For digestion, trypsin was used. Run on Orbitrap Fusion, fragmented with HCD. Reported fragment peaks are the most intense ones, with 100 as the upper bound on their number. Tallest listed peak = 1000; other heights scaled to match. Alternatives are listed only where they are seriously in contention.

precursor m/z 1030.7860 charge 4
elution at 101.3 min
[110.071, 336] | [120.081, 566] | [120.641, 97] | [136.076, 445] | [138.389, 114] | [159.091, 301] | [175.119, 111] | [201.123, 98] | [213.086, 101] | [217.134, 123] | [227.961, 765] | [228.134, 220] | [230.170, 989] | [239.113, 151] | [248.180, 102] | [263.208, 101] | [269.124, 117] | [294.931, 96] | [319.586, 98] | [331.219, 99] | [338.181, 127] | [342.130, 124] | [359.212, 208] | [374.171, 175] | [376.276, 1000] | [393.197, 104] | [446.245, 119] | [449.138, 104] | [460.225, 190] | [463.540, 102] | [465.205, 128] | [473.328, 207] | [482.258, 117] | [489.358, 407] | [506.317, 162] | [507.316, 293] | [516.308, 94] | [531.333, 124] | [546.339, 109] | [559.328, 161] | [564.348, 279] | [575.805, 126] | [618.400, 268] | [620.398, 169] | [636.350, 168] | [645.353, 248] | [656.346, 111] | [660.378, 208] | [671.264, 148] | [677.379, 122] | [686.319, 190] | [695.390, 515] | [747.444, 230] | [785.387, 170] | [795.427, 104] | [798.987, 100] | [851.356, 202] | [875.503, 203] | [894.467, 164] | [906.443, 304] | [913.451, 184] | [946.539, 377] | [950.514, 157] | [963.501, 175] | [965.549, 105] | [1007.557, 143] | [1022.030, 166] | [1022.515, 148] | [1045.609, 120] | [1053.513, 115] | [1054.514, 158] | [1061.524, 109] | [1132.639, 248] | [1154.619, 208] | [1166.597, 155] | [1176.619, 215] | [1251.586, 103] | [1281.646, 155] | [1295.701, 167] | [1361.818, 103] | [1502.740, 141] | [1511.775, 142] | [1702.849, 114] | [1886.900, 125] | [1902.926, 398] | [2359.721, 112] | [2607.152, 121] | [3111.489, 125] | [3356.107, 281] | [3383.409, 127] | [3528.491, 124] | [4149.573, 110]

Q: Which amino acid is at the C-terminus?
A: Lysine, symbol K.

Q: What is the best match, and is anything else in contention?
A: HTVLLMPNGVNLVTGIPFEAENYVSEYSVAQEELK(tmt)
Chance of being right: 0.99

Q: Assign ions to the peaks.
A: 110.07: H immonium; 120.08: F immonium; 136.08: Y immonium; 217.13: b4-18^2; 230.17: whole tag; 239.11: b2; 269.12: internal PNG; 338.18: b3; 374.17: internal PFE; 376.28: y1; 482.26: b9^2; 489.36: y2; 546.34: b5-18; 564.35: b5; 618.40: y3; 636.35: b12-18^2; 645.35: b12^2; 677.38: b6-18; 695.39: b6; 747.44: y4; 875.50: y5; 946.54: y6; 963.50: b9; 1045.61: y7; 1132.64: y8; 1176.62: b11; 1295.70: y9; 1511.78: y11

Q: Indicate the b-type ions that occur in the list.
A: b2, b3, b5, b6, b9, b11 and b12.

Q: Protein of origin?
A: LD30448p (CG10576, Q5U0Z2), residues 320 to 354 (shared; other genes: 1).

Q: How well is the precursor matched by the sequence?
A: The mass error is +1.7 ppm, as the calculated m/z is 1030.7842.